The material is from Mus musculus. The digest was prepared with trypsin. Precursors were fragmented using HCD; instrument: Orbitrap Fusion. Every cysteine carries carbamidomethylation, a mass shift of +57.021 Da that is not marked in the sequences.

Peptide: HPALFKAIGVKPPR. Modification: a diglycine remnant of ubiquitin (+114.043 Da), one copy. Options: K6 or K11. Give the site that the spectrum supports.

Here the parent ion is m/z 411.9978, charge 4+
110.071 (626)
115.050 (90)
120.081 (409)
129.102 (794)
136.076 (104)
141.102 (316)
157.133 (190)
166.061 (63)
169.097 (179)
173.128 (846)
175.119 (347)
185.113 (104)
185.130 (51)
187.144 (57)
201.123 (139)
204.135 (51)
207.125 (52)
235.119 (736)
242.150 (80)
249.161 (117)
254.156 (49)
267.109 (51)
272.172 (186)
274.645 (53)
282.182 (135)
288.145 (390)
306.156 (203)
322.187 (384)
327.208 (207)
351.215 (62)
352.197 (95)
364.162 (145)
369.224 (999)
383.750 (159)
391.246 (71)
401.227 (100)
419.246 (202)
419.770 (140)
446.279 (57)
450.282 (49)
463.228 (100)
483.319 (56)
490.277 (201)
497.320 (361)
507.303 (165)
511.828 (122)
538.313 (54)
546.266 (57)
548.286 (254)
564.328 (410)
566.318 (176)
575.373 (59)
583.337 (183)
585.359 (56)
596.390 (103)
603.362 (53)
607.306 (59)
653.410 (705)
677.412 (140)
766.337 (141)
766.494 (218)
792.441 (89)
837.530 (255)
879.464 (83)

The ions y4 at 497.320, y6 at 653.410 and y8 at 837.530 fit K6 and not K11. Modification site K6, peptide HPALFK[+114.0429]AIGVKPPR.

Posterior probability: 0.99
Peak annotations: H immonium = 110.071, F immonium = 120.081, int. PA-28 = 141.102, int. AL-28 = 157.133, int. PA = 169.097, y1 = 175.119, y3(2+) = 185.113, int. AL = 185.130, a2 = 207.125, b2 = 235.119, int. AIG = 242.150, y4(2+) = 249.161, y2 = 272.172, int. PAL = 282.182, b3-18 = 288.145, b3 = 306.156, y6(2+) = 327.208, y3-18 = 351.215, y3-17 = 352.197, y3 = 369.224, y7(2+) = 383.750, b4-18 = 401.227, y4 = 497.320, y5 = 596.390, y6 = 653.410, y7 = 766.494, y8 = 837.530